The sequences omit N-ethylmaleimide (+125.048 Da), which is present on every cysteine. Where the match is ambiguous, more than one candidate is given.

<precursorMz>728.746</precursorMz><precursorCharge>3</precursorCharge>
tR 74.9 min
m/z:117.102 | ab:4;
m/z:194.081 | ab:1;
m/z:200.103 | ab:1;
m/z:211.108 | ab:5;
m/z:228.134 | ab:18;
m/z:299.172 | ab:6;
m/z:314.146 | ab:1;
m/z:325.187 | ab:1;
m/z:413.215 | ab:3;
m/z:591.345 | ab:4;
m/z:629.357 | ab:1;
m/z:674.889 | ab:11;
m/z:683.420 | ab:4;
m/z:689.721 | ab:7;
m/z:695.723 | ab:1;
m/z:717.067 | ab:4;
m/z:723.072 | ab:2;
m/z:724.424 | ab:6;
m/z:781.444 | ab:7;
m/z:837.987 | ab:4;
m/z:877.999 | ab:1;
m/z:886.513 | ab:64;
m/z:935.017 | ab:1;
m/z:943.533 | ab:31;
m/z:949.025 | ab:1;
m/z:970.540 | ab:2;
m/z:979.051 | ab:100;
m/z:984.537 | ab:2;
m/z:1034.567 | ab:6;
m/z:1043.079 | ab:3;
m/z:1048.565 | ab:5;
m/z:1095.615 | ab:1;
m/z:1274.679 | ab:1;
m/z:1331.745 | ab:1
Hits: {"VQANPLNVPRPSLDILNAPR": 0.99}
Mods: none; Monoisotopic mass: 2183.2175 Da; Matched intensity: 90%; Bond coverage: 10 of 19; Source protein: Mitochondrial distribution and morphology protein 34 (MDM34, A0A511KJR1); Protein positions: 77-96; Organism: Rhodotorula toruloides; Neutral mass: 2183.216 Da; Residues whose order the peaks leave open: P9-R10, P11-D14, I15-R20
Peak assignments:
y18^2: 979.051
y16^2: 886.513
y17^2: 943.533
b2: 228.134
y12^2: 674.889
y14^2: 781.444
y19-NH3^2: 1034.567
y13^2: 724.424
b3: 299.172
b2-NH3: 211.108
y6: 683.420
y15^2: 837.987
y19^2: 1043.079
b4: 413.215
y18-NH3^2: 970.540
p-NH3^3: 723.072
y16-NH3^2: 877.999
y19^3: 695.723
y10: 1095.615
int QA: 200.103
y17-NH3^2: 935.017
y17^3: 629.357
int NPL: 325.187
int QAN: 314.146
y12-NH3: 1331.745

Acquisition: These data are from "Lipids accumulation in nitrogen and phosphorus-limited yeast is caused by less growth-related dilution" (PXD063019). Species in the dataset: Yarrowia lipolytica and Rhodotorula toruloides. The protease here was trypsin. Peptide fragmentation: HCD.